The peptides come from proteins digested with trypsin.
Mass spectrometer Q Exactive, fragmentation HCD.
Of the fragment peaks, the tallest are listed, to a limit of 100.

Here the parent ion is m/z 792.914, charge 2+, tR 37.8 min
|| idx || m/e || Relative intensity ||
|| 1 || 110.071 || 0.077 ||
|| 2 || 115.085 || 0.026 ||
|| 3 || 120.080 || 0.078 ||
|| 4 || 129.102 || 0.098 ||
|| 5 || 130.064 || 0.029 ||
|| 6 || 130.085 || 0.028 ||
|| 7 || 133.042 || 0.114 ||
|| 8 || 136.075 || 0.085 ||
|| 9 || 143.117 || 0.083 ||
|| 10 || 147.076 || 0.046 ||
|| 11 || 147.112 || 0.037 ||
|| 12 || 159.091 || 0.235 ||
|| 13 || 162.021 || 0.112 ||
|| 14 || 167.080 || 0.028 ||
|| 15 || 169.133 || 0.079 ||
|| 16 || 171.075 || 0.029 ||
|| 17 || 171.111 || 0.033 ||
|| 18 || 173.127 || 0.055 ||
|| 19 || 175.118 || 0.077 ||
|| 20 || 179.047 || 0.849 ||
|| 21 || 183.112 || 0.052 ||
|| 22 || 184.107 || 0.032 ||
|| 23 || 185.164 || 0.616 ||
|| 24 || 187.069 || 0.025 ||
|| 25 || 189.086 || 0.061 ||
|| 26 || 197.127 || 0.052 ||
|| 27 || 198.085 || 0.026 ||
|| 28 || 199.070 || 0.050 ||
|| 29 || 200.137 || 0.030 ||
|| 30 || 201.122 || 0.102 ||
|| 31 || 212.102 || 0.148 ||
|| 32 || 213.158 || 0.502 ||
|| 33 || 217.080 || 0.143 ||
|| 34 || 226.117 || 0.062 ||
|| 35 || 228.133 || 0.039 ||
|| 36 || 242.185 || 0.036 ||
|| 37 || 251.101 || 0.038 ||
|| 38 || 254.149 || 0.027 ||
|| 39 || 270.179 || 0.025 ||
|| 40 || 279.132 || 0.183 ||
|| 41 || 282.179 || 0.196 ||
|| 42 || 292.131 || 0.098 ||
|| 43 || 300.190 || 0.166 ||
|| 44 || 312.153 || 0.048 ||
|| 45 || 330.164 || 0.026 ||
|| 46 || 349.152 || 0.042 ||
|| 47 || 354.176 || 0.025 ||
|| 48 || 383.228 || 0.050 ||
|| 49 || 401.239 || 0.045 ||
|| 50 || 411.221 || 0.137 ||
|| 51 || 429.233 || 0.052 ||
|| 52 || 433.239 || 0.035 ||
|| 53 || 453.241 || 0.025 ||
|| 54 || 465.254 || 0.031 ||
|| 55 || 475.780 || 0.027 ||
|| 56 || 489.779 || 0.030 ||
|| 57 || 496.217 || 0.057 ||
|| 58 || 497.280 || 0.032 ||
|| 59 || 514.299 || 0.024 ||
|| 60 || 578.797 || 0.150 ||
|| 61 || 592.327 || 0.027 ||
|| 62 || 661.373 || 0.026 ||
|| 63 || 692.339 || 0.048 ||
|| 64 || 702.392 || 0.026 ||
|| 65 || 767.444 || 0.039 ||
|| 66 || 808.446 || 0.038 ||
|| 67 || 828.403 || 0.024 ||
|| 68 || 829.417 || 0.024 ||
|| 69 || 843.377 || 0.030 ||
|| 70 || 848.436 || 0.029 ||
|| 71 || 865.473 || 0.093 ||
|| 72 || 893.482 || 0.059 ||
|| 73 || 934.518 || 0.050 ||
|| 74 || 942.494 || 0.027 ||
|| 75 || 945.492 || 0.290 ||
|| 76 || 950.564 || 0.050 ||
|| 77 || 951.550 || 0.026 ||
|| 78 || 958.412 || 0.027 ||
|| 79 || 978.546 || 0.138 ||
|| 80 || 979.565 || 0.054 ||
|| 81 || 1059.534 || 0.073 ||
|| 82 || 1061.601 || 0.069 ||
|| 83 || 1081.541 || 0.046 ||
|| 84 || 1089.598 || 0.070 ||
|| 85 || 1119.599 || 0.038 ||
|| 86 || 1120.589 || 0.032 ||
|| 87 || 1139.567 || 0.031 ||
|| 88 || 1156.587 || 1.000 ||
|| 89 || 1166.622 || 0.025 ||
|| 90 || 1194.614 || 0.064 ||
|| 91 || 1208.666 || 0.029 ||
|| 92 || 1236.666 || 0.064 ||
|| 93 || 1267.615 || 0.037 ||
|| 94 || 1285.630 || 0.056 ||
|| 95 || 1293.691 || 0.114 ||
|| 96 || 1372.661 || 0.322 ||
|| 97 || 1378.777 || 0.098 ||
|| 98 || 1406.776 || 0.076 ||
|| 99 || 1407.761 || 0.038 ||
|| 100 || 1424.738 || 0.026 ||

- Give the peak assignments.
  179.047	y_1
292.131	y_2
349.152	y_3
496.217	y_4
692.339	y_6
848.436	y_7
945.492	y_8
1059.534	y_9
1156.587	y_10
578.797	y_10^2+
1285.630	y_11
1372.661	y_12
213.158	b_2
300.190	b_3
429.233	b_4
893.482	b_8
1089.598	b_10
1236.666	b_11
1293.691	b_12
1406.776	b_13
1139.567	y_10-NH3
1267.615	y_11-H2O
282.179	b_3-H2O
411.221	b_4-H2O
185.164	a_2
401.239	a_4
1061.601	a_10
1208.666	a_11
1378.777	a_13
143.117	internal-GI-CO
169.133	internal-PV-CO
171.111	internal-GI
173.127	internal-LS-CO
183.112	internal-LS-H2O
184.107	internal-PN-CO
189.086	internal-SE-CO
197.127	internal-PV
199.070	internal-SE-H2O
201.122	internal-LS
212.102	internal-PN
217.080	internal-SE
312.153	internal-LSE-H2O
330.164	internal-LSE
465.254	internal-PNPR
514.299	internal-PVFGI
661.373	internal-PNPRPV
120.080	immonium F
133.042	immonium C(cam)

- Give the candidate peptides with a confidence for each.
  VLSEPNPRPVFGIC(cam) (0.99)